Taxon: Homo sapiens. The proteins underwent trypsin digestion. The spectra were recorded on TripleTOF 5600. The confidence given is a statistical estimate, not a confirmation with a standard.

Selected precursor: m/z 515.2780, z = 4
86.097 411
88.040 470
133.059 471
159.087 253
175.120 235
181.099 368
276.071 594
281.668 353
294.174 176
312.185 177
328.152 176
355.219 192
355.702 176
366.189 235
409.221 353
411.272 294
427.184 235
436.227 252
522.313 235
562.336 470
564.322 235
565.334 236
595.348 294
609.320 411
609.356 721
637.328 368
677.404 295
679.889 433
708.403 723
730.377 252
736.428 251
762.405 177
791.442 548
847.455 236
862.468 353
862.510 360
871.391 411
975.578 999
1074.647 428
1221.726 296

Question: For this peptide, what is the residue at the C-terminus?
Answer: Lysine [K].

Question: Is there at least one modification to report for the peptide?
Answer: Yes. Modification(s): carbamidomethylation on C2.

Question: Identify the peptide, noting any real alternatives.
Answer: DC(+57.02)PTIIHFVLANINFRK (confident)

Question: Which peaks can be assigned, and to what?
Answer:
y8: 975.578
y6: 791.442
a1: 88.040
int. PTIIH: 562.336
y11++: 679.889
y9: 1074.647
imm. L/I: 86.097
y10: 1221.726
y5: 677.404
y12++: 736.428
y4: 564.322

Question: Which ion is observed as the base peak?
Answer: For m/z 975.578, the assignment is y8: the last 8 residues (LANINFRK), charge 1+.